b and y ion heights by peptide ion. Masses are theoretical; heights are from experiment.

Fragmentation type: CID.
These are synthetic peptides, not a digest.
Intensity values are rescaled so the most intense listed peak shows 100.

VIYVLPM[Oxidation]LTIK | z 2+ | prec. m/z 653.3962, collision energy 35
[213.160, 7] [b2]
[361.245, 3] [y3]
[376.223, 19] [b3]
[474.329, 1] [y4]
[475.292, 29] [b4]
[547.320, 50] [y9²⁺]
[588.376, 58] [b5]
[603.862, 3] [y10²⁺]
[621.364, 2] [y5]
[718.417, 100] [y6]
[831.501, 41] [y7]
[832.464, 18] [b7]
[930.569, 21] [y8]
[945.548, 3] [b8]
[1046.595, 2] [b9]
[1093.633, 48] [y9]
[1159.680, 2] [b10]

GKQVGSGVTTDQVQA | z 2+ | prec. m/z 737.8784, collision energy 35
[218.114, 6] [y2]
[314.182, 4] [b3]
[317.182, 6] [y3]
[357.201, 2] [b8²⁺]
[407.725, 2] [b9²⁺]
[413.251, 21] [b4]
[445.241, 8] [y4]
[470.272, 11] [b5]
[557.304, 16] [b6]
[560.267, 9] [y5]
[579.791, 5] [b12²⁺]
[614.326, 7] [b7]
[629.325, 19] [b13²⁺]
[661.315, 20] [y6]
[693.355, 100] [b14²⁺]
[709.368, 2] [y14²⁺]
[713.394, 52] [b8]
[762.363, 36] [y7]
[814.442, 21] [b9]
[861.431, 5] [y8]
[915.489, 17] [b10]
[918.453, 13] [y9]
[1005.485, 12] [y10]
[1030.516, 21] [b11]
[1062.506, 38] [y11]
[1158.575, 21] [b12]
[1161.575, 7] [y12]
[1257.643, 86] [b13]
[1289.633, 6] [y13]

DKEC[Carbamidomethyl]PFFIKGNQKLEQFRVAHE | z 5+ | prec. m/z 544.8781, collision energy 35
[244.129, 4] [b2]
[285.119, 2] [y2]
[356.156, 2] [y3]
[373.172, 3] [b3]
[376.865, 5] [y9³⁺]
[389.165, 4] [b6²⁺]
[419.563, 2] [y10³⁺]
[443.730, 5] [y7²⁺]
[455.225, 2] [y4]
[462.700, 3] [b7²⁺]
[488.903, 2] [b12³⁺]
[500.264, 2] [y12³⁺]
[508.251, 14] [y8²⁺]
[519.242, 62] [b8²⁺]
[531.601, 2] [b13³⁺]
[533.202, 5] [b4]
[564.793, 33] [y9²⁺]
[569.296, 2] [b14³⁺]
[583.289, 14] [b9²⁺]
[611.326, 7] [y5]
[612.310, 4] [b15³⁺]
[628.841, 9] [y10²⁺]
[630.255, 7] [b5]
[648.687, 100] [y16³⁺]
[654.996, 3] [b16³⁺]
[668.821, 1] [b11²⁺]
[692.870, 1] [y11²⁺]
[697.709, 10] [y17³⁺]
[732.851, 3] [b12²⁺]
[758.394, 2] [y6]
[777.324, 9] [b6]
[778.402, 19] [y13²⁺]
[783.404, 2] [y19³⁺]
[789.076, 1] [b19³⁺]
[796.898, 2] [b13²⁺]
[812.755, 4] [b20³⁺]
[842.450, 4] [y14²⁺]
[886.453, 2] [y7]
[898.992, 3] [y15²⁺]
[924.392, 3] [b7]
[972.526, 1] [y16²⁺]
[1037.476, 2] [b8]

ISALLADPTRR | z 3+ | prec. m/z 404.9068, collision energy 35
[166.114, 5] [y2²⁺]
[201.123, 16] [b2]
[265.164, 25] [y4²⁺]
[272.160, 3] [b3]
[322.677, 3] [y5²⁺]
[331.220, 2] [y2]
[358.196, 18] [y6²⁺]
[385.245, 8] [b4]
[414.738, 26] [y7²⁺]
[471.280, 32] [y8²⁺]
[498.329, 3] [b5]
[506.799, 100] [y9²⁺]
[529.320, 5] [y4]
[550.315, 88] [y10²⁺]
[569.366, 3] [b6]
[644.347, 3] [y5]
[684.393, 3] [b7]

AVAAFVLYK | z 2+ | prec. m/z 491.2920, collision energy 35
[147.113, 2] [y1]
[171.113, 23] [b2]
[242.150, 11] [b3]
[310.176, 30] [y2]
[313.187, 10] [b4]
[370.721, 1] [y6²⁺]
[406.239, 6] [y7²⁺]
[423.260, 9] [y3]
[455.773, 6] [y8²⁺]
[460.255, 11] [b5]
[522.329, 8] [y4]
[559.324, 8] [b6]
[669.397, 27] [y5]
[672.408, 28] [b7]
[740.434, 16] [y6]
[811.471, 100] [y7]
[835.471, 6] [b8]

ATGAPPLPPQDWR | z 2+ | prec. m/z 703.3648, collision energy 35
[301.151, 3] [b4]
[361.198, 11] [y2]
[553.293, 100] [y9²⁺]
[588.812, 1] [y10²⁺]
[604.284, 2] [y4]
[608.340, 20] [b7]
[617.322, 2] [y11²⁺]
[798.389, 26] [y6]
[1008.526, 4] [y8]
[1045.531, 6] [b11]
[1105.579, 14] [y9]

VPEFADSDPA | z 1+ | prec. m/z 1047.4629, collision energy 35
[473.239, 2] [b4]
[544.277, 3] [b5]
[659.304, 7] [b6]
[722.299, 1] [y7]
[746.336, 3] [b7]
[861.362, 100] [b8]
[948.395, 1] [y9]

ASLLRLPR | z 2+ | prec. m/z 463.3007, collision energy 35
[159.076, 10] [b2]
[175.119, 51] [y1]
[271.182, 10] [y4²⁺]
[272.172, 80] [y2]
[327.724, 22] [y5²⁺]
[376.245, 61] [b7²⁺]
[384.266, 34] [y6²⁺]
[385.256, 100] [y3]
[427.782, 39] [y7²⁺]
[541.357, 71] [y4]
[654.441, 54] [y5]
[751.482, 46] [b7]

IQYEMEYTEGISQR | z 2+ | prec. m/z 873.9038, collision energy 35
[303.178, 7] [y2]
[390.210, 94] [y3]
[405.213, 7] [b3]
[503.294, 15] [y4]
[534.256, 10] [b4]
[560.315, 74] [y5]
[665.296, 15] [b5]
[671.801, 3] [y11²⁺]
[689.358, 48] [y6]
[753.332, 15] [y12²⁺]
[790.405, 73] [y7]
[794.339, 33] [b6]
[817.362, 11] [y13²⁺]
[953.469, 70] [y8]
[957.402, 38] [b7]
[1058.450, 18] [b8]
[1082.511, 50] [y9]
[1187.493, 38] [b9]
[1213.552, 43] [y10]
[1244.514, 20] [b10]
[1342.594, 25] [y11]
[1357.598, 100] [b11]
[1444.630, 11] [b12]
[1505.658, 78] [y12]
[1572.689, 5] [b13]

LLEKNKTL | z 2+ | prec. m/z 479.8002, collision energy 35
[227.175, 38] [b2]
[233.150, 22] [y2]
[242.660, 14] [b4²⁺]
[356.218, 10] [b3]
[361.245, 4] [y3]
[363.729, 8] [b6²⁺]
[366.716, 16] [y6²⁺]
[414.253, 100] [b7²⁺]
[423.258, 68] [y7²⁺]
[484.313, 4] [b4]
[598.356, 8] [b5]
[603.382, 24] [y5]
[726.451, 68] [b6]
[732.425, 86] [y6]
[827.499, 6] [b7]
[845.509, 12] [y7]

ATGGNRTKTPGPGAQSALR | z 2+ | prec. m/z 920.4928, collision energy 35
[446.272, 4] [y4]
[557.279, 14] [b6]
[574.331, 5] [y5]
[642.357, 4] [y13²⁺]
[645.368, 4] [y6]
[658.327, 5] [b7]
[697.860, 2] [b15²⁺]
[702.389, 4] [y7]
[720.408, 7] [y14²⁺]
[777.429, 5] [y15²⁺]
[786.422, 21] [b8]
[799.442, 12] [y8]
[805.940, 4] [y16²⁺]
[833.437, 11] [b18²⁺]
[834.450, 14] [y17²⁺]
[856.464, 12] [y9]
[884.974, 7] [y18²⁺]
[887.469, 18] [b9]
[953.516, 100] [y10]
[1041.544, 9] [b11]
[1054.564, 28] [y11]
[1138.596, 7] [b12]
[1182.659, 19] [y12]
[1195.618, 4] [b13]
[1266.655, 9] [b14]
[1283.707, 32] [y13]
[1394.714, 4] [b15]
[1552.783, 2] [b17]
[1665.867, 21] [b18]
[1667.894, 2] [y17]

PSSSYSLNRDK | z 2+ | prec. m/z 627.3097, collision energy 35
[185.092, 6] [b2]
[262.140, 8] [y2]
[272.124, 8] [b3]
[323.188, 4] [y5²⁺]
[359.156, 10] [b4]
[366.704, 4] [y6²⁺]
[418.241, 19] [y3]
[448.235, 10] [y7²⁺]
[491.751, 12] [y8²⁺]
[496.743, 4] [b9²⁺]
[522.219, 12] [b5]
[532.284, 40] [y4]
[535.267, 56] [y9²⁺]
[554.257, 67] [b10²⁺]
[578.783, 56] [y10²⁺]
[609.251, 85] [b6]
[645.368, 29] [y5]
[722.336, 4] [b7]
[732.400, 100] [y6]
[836.378, 4] [b8]
[895.463, 46] [y7]
[982.495, 31] [y8]
[992.480, 23] [b9]
[1069.527, 35] [y9]
[1107.506, 54] [b10]
[1156.559, 17] [y10]